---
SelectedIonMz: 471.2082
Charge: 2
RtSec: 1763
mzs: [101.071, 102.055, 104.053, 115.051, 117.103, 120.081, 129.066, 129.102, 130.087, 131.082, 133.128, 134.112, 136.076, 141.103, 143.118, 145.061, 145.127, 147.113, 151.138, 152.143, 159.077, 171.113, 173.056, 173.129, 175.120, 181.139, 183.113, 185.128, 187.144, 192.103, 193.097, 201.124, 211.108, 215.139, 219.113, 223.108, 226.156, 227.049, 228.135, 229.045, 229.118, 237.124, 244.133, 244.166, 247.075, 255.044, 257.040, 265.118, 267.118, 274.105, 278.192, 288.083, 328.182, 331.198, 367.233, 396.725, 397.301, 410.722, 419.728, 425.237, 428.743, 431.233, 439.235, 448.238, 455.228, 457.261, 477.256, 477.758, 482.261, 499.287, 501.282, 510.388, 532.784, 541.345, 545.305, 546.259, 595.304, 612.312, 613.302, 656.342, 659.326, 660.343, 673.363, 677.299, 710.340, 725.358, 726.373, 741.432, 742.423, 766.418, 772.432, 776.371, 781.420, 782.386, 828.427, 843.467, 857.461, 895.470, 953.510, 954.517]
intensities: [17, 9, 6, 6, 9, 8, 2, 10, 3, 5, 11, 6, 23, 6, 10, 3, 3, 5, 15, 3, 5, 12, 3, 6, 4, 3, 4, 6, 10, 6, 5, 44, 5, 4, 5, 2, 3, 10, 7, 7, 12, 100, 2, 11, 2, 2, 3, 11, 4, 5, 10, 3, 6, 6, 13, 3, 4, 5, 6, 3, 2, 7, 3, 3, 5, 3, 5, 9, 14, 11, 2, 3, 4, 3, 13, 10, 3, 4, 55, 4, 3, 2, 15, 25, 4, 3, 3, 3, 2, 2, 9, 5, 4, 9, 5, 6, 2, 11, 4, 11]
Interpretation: TYMDVM(ox)R(+10)
Estimated confidence: 0.40
What each peak is:
mz,ion
237.124,a2
613.302,y5-CH4SO
677.299,y5
136.076,imm Y
482.261,y4-CH4SO
367.233,y3-CH4SO
265.118,b2
546.259,y4
431.233,y3
185.128,y1
104.053,imm M

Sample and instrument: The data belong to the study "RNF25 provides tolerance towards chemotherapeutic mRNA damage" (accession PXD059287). The origin of the sample is Homo sapiens. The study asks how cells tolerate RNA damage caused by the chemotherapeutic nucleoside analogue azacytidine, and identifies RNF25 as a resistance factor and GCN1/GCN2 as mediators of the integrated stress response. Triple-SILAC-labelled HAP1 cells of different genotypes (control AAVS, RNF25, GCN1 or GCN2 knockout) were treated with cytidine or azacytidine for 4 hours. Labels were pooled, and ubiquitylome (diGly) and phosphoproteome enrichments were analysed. Recorded for this sample: strain: HAP1; material: cells; dose: 5 µM; time: 4 hours; extract: diGly (ubiquitin remnant) peptide enrichment. The sample was digested using trypsin. Run on Q Exactive Plus, fragmented with HCD.